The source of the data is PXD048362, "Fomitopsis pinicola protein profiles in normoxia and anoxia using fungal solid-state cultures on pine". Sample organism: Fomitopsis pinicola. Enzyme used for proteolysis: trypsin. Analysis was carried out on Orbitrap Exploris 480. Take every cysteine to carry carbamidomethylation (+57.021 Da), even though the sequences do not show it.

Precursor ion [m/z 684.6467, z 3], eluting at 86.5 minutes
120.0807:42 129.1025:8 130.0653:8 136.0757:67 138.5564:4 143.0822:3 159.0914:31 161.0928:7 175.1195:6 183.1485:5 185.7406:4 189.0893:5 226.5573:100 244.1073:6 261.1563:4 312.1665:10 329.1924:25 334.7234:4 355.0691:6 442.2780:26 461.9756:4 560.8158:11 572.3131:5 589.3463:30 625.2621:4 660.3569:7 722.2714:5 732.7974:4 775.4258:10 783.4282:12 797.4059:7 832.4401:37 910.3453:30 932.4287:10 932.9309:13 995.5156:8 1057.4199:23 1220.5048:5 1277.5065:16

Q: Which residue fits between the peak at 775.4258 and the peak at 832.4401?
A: That is a gap of 57.0143, so it matches glycine (G) (residue mass 57.0215).

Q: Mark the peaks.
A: 175.1195 is y1 +R, 329.1924 is y3 +GP, 442.2780 is y4 +L, 589.3463 is y5 +F, 775.4258 is y6 +W, 832.4401 is y7 +G, 995.5156 is y8 +Y, 932.4287 is y15++, 189.0893 is b2 +ST, 910.3453 is b8, 1057.4199 is b9 +F, 1220.5048 is b10 +Y, 1277.5065 is b11 +G, 312.1665 is y3-NH3, 572.3131 is y5-NH3, 161.0928 is a2, 244.1073 is internal GW, 120.0807 is immonium F, 136.0757 is immonium Y, 159.0914 is immonium W, 932.9309 is y15++ isotope

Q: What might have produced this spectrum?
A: STYDRGDDFYGWFLGPR (0.99)

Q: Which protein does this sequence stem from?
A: sphingolipid C(9)-methyltransferase (FOMPIDRAFT_1044244, S8F2T0, Fomitopsis schrenkii), residues 185 to 201.

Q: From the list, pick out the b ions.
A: b2, b8, b9, b10 and b11.

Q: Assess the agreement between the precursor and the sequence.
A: The deviation from the calculated m/z of 684.6464 is +0.5 ppm.

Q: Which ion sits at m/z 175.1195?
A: m/z 175.1195 = y1; the last residue (R), charge 1+.